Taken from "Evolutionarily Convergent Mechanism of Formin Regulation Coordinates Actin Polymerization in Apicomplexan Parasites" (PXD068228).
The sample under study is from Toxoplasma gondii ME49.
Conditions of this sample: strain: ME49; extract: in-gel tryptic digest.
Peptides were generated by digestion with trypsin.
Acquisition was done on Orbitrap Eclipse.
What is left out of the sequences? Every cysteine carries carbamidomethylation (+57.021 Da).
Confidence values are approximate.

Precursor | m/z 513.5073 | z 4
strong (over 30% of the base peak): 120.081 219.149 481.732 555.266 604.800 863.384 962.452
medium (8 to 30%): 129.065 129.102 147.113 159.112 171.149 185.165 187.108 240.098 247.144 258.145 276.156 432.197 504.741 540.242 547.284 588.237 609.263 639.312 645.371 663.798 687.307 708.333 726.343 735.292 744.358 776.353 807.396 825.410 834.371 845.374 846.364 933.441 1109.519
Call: EQGKDVSVVFVSNDRDEK
Reliability: firm, 99%
Elemental formula: C86H139N25O33 | Calculated mass: 2049.9967 Da | Bonds covered: 9 of 17 | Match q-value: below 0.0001 | Taxon: Toxoplasma gondii | Measured neutral mass: 2050.000 Da | Order taken from the database: E1-S7, N13-D14, R15-D16
Peak annotations: imm(F) at 120.081, y1-H2O at 129.102, y1 at 147.113, internal-VS-CO at 159.112, internal-VS at 187.108, internal-VF-CO at 219.149, b2-H2O at 240.098, internal-VF at 247.144, y2-H2O at 258.145, y2 at 276.156, y7++ at 432.197, y8++ at 481.732, b5-H2O at 540.242, y4 at 547.284, y9++ at 555.266, y10++ at 604.800, b6-H2O at 639.312, b7-H2O at 726.343, b7 at 744.358, y6 at 776.353, b8-H2O at 825.410, y7-H2O at 845.374, y7-NH3 at 846.364, y7 at 863.384, y8 at 962.452, y9 at 1109.519